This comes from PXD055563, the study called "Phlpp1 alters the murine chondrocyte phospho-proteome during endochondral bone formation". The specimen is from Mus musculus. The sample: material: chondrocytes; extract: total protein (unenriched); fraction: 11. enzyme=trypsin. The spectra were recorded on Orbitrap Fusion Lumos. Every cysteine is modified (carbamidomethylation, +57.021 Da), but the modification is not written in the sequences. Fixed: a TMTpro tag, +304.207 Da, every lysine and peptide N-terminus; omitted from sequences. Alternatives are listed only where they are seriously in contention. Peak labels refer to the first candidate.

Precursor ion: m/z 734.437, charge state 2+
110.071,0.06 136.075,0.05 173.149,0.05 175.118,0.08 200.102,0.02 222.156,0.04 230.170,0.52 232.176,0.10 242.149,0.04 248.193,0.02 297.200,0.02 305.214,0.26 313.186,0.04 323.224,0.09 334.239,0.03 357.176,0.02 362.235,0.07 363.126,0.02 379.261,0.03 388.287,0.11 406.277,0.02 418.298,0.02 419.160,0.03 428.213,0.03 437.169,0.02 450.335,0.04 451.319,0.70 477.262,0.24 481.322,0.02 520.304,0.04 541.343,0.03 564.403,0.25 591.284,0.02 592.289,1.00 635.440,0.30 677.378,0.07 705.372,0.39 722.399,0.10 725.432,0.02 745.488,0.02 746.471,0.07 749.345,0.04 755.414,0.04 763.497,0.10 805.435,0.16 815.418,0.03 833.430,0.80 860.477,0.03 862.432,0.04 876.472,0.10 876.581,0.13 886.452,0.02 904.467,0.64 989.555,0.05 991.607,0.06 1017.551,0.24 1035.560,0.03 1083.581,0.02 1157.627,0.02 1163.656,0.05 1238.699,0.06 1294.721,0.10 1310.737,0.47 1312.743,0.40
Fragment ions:
200.102	int QA
242.149	int LQ
305.214	cleaved tag
313.186	int LQA
334.239	a1
357.176	int DLQ
362.235	b1
428.213	int DLQA
451.319	y1
477.262	b2
564.403	y2
592.289	b3
635.440	y3
677.378	a4
705.372	b4
725.432	precursor-18^2+
745.488	y4-18
746.471	y4-17
763.497	y4
805.435	a5
815.418	b5-18
833.430	b5
876.472	a6
876.581	y5
886.452	b6-18
904.467	b6
989.555	a7
991.607	y6
1017.551	b7
Best hit: GDDLQAIK [confident, 99%]
Modified residues: only the fixed ones
Formula: C52[13C]14H112N12[15N]4O20
Matched intensity: 67%
Cleavages seen: 7 of 7
Organism: Mus musculus
Neutral mass: 1466.859 Da